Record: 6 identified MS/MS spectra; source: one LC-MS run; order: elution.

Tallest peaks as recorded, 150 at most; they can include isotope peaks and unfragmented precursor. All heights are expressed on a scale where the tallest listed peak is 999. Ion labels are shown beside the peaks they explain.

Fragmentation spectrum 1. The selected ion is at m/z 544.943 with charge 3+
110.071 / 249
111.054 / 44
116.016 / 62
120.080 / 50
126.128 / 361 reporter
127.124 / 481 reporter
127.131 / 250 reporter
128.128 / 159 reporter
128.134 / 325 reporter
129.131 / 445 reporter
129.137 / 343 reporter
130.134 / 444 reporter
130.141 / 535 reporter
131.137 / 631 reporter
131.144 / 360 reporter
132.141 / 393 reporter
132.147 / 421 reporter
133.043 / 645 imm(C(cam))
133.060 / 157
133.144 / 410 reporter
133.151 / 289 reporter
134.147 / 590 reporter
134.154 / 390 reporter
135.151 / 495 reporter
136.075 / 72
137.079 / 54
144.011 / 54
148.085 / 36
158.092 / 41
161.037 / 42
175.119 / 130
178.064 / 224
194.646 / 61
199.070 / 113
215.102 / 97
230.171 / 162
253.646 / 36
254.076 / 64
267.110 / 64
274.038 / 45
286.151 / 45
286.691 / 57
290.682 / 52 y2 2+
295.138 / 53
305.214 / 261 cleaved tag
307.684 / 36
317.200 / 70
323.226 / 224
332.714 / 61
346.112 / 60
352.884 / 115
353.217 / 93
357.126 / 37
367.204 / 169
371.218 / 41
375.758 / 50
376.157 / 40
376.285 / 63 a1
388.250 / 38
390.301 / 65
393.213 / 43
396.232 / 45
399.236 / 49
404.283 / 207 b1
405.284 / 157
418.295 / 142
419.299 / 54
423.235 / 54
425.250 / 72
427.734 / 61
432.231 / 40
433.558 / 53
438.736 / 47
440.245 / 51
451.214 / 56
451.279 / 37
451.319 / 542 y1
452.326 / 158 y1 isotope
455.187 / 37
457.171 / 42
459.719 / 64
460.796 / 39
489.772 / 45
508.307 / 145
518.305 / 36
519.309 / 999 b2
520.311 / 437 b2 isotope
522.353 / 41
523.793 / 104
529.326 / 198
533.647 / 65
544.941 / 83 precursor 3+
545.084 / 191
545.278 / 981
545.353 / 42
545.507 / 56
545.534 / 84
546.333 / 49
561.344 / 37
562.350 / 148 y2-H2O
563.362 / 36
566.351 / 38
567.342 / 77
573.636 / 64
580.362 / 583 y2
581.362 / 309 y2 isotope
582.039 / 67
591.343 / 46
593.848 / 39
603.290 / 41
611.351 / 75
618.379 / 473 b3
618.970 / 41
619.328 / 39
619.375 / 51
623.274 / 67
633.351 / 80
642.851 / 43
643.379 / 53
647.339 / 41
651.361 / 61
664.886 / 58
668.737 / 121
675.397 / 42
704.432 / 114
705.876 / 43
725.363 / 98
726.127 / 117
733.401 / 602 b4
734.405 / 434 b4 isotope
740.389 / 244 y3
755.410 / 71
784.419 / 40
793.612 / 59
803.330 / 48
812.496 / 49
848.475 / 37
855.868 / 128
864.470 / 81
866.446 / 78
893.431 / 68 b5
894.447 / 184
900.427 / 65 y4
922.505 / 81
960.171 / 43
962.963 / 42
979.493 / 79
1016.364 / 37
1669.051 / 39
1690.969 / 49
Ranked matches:
1. (+304.21)-VDVDC(+57.02)C(+57.02)EK(+304.21) - confident
Backbone bonds with an ion: 7 of 7

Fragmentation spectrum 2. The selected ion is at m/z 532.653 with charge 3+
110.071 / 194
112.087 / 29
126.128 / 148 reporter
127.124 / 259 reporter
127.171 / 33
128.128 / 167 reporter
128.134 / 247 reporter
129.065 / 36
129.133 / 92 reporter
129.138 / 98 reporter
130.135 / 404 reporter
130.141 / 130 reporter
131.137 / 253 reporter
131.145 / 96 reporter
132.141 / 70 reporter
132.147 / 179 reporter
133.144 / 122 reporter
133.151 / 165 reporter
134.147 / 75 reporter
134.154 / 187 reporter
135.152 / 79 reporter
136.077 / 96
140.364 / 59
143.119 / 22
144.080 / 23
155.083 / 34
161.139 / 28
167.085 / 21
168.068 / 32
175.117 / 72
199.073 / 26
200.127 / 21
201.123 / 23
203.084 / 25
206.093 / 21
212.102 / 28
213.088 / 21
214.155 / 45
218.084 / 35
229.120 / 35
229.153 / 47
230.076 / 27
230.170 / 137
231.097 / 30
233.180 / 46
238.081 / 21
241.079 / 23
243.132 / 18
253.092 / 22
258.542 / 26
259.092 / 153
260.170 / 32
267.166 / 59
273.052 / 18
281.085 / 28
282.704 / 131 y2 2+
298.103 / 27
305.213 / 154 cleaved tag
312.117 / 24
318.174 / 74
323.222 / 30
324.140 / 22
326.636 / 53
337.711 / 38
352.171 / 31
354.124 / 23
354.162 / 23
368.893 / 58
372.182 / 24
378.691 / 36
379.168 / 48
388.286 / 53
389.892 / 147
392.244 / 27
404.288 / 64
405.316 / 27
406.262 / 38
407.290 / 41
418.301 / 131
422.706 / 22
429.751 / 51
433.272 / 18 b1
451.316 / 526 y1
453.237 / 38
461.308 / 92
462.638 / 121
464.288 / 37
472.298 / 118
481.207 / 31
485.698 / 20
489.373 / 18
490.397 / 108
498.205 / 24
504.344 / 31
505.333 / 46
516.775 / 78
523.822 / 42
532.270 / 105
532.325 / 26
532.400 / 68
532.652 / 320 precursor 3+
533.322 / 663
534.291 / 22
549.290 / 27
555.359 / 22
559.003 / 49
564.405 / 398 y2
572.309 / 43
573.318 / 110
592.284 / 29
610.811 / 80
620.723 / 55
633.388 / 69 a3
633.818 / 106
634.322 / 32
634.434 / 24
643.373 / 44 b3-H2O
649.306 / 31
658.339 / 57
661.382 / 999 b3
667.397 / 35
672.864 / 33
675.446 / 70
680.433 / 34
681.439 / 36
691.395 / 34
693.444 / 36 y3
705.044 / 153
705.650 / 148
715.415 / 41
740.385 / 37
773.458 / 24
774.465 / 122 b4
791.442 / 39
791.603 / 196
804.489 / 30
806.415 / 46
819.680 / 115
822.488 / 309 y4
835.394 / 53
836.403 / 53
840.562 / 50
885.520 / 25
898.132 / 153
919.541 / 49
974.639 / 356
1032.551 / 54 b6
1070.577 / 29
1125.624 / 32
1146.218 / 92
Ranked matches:
1. (+304.21)-QDILEEIK(+304.21) - probable
Backbone bonds with an ion: 6 of 7

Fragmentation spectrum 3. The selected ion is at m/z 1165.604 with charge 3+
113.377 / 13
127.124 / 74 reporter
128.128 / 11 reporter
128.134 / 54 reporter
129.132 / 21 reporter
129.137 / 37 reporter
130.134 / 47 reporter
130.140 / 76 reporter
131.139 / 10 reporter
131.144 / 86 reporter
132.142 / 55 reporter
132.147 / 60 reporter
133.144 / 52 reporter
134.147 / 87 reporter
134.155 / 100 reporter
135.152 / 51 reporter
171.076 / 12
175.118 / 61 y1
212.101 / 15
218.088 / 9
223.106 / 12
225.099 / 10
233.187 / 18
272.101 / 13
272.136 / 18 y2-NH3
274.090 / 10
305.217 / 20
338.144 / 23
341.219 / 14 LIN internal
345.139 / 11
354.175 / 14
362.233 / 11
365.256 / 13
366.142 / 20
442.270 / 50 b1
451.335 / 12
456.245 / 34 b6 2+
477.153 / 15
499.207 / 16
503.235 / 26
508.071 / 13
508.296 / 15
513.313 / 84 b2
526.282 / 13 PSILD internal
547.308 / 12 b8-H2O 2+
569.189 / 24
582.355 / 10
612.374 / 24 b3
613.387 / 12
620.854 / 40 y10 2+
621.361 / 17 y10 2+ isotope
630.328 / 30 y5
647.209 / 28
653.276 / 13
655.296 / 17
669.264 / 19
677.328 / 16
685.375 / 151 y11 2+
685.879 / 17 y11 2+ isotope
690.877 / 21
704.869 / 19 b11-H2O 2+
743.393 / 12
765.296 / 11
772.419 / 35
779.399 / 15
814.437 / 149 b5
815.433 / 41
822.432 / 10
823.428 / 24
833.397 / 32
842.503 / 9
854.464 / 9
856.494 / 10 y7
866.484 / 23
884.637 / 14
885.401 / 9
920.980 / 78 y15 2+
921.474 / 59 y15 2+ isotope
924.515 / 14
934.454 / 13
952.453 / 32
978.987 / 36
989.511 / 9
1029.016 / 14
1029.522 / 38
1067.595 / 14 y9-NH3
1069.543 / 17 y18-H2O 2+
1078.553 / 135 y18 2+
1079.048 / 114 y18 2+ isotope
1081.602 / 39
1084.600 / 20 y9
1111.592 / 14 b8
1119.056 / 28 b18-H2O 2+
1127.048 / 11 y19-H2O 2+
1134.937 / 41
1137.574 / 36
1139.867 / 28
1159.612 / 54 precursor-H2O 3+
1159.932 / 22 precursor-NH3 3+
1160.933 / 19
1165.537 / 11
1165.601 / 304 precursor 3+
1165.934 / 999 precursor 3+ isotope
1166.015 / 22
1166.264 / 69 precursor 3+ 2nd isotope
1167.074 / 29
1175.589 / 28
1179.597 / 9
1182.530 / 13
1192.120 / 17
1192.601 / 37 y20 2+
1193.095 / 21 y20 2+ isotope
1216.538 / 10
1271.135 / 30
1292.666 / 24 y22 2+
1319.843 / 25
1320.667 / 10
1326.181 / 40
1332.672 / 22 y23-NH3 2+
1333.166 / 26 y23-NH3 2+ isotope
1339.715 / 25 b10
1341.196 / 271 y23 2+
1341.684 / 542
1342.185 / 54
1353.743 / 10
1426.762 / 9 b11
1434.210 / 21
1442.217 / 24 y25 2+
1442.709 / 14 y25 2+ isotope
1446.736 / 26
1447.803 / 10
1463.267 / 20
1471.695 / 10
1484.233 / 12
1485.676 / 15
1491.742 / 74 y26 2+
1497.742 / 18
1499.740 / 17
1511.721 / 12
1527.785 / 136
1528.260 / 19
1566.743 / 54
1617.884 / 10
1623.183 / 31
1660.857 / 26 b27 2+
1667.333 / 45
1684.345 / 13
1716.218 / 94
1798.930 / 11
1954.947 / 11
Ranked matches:
1. (+304.21)-HAVSDPSILDSLDLNEDEREVLINNINR - probable
Backbone bonds with an ion: 15 of 27

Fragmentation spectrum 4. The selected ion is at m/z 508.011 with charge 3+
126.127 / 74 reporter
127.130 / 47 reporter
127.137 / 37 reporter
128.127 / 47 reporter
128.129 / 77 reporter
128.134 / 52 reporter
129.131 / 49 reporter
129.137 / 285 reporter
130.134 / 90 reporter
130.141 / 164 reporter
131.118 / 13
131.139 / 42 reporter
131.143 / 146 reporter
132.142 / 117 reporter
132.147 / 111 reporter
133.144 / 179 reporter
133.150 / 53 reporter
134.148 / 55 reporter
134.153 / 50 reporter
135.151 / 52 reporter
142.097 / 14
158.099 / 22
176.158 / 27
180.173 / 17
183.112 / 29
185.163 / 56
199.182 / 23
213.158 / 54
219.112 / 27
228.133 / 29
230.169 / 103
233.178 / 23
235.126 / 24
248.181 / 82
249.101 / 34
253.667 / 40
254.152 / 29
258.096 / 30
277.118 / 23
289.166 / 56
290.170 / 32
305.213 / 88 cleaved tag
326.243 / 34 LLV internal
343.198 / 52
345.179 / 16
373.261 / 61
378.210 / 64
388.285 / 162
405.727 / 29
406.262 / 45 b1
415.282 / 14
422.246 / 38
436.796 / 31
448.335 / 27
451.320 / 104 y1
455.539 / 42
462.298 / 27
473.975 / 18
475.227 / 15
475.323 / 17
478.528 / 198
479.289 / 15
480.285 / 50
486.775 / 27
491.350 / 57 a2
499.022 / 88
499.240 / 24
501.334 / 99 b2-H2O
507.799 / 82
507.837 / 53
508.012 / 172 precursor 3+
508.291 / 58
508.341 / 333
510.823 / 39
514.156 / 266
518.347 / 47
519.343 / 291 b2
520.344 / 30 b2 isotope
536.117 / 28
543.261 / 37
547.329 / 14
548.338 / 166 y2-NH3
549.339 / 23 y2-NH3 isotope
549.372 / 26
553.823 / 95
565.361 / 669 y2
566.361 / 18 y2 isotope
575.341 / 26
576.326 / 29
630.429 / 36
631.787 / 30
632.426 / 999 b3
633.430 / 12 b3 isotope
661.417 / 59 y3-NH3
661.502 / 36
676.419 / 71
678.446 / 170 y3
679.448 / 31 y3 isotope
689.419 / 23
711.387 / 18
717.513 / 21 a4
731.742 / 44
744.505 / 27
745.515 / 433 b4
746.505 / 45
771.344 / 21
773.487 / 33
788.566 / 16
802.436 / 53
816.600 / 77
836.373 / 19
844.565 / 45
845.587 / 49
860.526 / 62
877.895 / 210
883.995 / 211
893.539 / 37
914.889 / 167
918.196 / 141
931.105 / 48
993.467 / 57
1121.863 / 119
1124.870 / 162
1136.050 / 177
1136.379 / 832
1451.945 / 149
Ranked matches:
1. (+304.21)-TLLLVLNK(+304.21) - confident
Backbone bonds with an ion: 7 of 7

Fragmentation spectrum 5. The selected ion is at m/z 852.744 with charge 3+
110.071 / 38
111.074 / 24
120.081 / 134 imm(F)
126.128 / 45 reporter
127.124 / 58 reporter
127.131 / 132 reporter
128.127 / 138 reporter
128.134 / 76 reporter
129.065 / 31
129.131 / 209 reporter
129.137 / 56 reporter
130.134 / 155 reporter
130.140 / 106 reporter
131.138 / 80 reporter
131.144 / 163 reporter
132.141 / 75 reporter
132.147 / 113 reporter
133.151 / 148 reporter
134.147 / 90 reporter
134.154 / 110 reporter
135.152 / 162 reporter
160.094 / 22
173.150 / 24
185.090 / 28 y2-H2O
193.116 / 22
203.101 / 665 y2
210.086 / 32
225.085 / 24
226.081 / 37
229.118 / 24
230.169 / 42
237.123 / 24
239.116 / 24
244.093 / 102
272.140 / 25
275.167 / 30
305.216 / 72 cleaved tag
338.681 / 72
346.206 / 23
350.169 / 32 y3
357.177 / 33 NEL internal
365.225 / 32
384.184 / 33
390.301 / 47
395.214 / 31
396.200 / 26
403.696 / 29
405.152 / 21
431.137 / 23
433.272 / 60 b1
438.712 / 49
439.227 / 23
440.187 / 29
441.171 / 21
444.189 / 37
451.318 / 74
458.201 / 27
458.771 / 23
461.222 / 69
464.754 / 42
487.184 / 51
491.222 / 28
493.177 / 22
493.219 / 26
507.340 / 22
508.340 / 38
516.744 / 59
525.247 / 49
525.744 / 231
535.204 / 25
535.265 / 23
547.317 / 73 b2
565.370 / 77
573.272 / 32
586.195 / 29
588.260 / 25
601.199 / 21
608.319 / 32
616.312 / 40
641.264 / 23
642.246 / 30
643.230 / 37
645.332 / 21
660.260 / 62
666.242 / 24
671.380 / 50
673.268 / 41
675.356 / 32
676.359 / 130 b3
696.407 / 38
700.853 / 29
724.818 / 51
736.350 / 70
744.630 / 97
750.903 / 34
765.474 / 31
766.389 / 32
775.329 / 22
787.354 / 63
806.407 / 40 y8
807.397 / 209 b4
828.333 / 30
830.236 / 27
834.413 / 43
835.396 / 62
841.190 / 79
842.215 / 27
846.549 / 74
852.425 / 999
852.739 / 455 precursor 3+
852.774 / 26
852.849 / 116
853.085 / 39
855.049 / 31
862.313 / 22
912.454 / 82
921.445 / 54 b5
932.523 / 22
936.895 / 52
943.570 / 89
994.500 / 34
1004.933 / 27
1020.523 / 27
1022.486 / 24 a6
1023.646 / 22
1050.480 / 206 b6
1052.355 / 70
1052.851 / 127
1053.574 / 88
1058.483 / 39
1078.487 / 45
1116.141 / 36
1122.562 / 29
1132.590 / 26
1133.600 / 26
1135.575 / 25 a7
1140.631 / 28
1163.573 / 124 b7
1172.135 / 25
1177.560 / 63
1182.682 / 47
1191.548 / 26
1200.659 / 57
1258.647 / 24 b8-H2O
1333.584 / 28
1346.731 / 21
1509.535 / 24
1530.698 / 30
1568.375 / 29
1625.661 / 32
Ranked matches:
1. (+304.21)-QNEMNELISDSGQNAITGFPS - confident
Backbone bonds with an ion: 10 of 20

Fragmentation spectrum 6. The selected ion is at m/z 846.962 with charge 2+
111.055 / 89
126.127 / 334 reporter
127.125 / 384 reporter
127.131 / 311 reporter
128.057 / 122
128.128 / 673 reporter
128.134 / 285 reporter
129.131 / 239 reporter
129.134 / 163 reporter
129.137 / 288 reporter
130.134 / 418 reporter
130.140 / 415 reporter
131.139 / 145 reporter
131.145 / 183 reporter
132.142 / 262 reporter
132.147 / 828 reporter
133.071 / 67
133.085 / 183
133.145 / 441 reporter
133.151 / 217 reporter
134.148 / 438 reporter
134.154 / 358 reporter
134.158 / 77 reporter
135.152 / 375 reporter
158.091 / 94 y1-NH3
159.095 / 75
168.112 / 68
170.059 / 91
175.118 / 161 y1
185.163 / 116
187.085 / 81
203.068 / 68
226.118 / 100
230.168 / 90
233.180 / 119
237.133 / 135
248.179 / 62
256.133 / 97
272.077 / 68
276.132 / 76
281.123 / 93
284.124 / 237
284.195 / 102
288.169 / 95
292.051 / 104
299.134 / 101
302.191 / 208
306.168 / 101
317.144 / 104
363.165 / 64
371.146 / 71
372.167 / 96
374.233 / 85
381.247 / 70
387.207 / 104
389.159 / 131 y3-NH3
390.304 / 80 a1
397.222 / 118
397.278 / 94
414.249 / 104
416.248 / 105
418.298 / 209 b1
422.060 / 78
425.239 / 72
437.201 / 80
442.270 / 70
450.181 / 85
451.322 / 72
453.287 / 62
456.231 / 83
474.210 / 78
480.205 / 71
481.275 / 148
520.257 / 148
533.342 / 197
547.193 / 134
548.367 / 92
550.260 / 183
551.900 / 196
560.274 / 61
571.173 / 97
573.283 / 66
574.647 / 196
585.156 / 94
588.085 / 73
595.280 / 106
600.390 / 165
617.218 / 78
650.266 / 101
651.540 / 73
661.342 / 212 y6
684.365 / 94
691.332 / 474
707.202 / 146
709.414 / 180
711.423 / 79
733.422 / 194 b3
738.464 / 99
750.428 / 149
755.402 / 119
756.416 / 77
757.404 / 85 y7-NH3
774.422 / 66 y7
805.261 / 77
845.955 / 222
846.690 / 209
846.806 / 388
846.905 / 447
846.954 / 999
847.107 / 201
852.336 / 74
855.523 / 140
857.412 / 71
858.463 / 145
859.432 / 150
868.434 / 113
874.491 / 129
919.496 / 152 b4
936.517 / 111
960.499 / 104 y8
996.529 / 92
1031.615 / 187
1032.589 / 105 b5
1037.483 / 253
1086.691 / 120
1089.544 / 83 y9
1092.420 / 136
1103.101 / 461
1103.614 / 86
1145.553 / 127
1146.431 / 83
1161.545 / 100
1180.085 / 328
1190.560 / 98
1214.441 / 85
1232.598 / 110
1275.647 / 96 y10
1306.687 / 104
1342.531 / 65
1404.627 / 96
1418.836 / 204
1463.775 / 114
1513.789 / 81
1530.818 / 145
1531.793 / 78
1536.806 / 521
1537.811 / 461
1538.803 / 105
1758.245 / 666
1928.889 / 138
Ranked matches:
1. (+304.21)-IWEWLVGVAC(+57.02)R - probable
Backbone bonds with an ion: 6 of 10

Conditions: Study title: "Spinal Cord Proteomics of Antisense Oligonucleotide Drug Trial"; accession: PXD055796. Organism: Homo sapiens. Conditions of this sample: run type: fraction series; material: spinal cord tissue; extract: high-pH reversed-phase peptide fraction; fraction: 55. Digest: trypsin. The instrument in this experiment was Orbitrap Astral; ions were fragmented by HCD.